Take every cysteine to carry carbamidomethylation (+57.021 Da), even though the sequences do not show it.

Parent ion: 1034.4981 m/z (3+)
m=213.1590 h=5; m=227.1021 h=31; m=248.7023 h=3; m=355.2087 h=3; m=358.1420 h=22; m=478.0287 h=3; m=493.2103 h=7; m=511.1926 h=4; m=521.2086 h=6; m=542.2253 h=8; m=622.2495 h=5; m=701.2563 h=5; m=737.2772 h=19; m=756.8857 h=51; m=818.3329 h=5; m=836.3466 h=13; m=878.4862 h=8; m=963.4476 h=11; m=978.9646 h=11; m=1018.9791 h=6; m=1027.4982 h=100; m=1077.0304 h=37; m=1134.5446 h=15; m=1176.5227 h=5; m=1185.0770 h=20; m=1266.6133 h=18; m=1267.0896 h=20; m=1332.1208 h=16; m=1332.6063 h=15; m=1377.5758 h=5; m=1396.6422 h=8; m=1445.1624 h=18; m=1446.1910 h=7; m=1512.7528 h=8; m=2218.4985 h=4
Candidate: VIPEMYTDVPPMTDPERHDFSNIRNK
Assignment confidence: 90%
Modifications: none
Formula: C135H209N37O43S2
Theoretical neutral mass: 3100.4746 Da
Precursor mass error: -0.7 ppm
Explained intensity: 79%
Bond coverage: 11 of 25
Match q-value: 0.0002
Matched peaks: 1027.50 y17(2+) | 756.89 y12(2+) | 1077.03 y18(2+) | 227.10 internal PE | 358.14 internal PEM | 1185.08 y20(2+) | 737.28 internal PEMYTD | 1266.61 y21(2+) | 1445.16 y24(2+) | 1332.12 y22(2+) | 1134.54 y19(2+) | 978.96 y16(2+) | 878.49 y7 | 1512.75 y12 | 542.23 internal PPMTD | 1396.64 y23(2+) | 1018.98 y17-17(2+) | 521.21 internal PEMY | 213.16 b2 | 622.25 internal PEMYT

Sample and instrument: The study's record names Leishmania tarentolae and Trypanosoma cruzi cruzi. Proteins were cut into peptides with trypsin. The spectra were recorded on Q Exactive.